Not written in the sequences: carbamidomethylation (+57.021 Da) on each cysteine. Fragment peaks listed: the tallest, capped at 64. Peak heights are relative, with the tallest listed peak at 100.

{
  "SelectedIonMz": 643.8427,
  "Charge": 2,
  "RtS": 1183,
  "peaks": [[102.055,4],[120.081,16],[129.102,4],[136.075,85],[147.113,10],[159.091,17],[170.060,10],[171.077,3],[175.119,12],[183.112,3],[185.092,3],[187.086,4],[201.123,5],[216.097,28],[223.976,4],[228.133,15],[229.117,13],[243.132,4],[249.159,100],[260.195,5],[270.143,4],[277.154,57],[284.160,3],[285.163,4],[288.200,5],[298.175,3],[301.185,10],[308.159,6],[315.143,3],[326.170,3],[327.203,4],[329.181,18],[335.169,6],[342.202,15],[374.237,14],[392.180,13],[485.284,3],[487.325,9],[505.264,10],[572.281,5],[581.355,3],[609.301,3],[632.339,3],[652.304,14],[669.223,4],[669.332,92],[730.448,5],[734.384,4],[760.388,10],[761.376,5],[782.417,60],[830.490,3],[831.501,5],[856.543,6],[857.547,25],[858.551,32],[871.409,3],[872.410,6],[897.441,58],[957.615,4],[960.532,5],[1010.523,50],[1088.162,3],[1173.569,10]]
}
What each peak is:
y1 175.119
y4 572.281
y5 669.332
y5^2 335.169
y6 782.417
y7 897.441
y8 1010.523
b2 277.154
b4 505.264
y5-17 652.304
a2 249.159
int(PS) 185.092
int(ID-28) 201.123
int(ID) 229.117
int(LPS) 298.175
int(DLP) 326.170
int(IDL) 342.202
int(YID) 392.180
immonium F 120.081
immonium Y 136.075
Assignment: LYIDLPSFYR
Estimated confidence: almost certain, 99%
Also possible: n/a
Modified residues: none | Molecular formula: C63H91N13O16 | Precursor error: +0.1 ppm | Backbone bonds with an ion: 6 of 9 | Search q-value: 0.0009 | From protein: Alpha amylase domain-containing protein (gtr2, Q75JH8) | Observed mass: 1285.671 Da | Order not fixed by the main ion series: L1-Y2, S7-Y9

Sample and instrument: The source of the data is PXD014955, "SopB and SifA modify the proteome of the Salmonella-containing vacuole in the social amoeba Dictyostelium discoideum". Organisms in this study: Dictyostelium discoideum and Salmonella enterica subsp. enterica serovar Typhimurium str. 14028S. Sample conditions: fraction: gel slice 2. enzyme=trypsin. MS2 spectra: HCD, acquired on Q Exactive.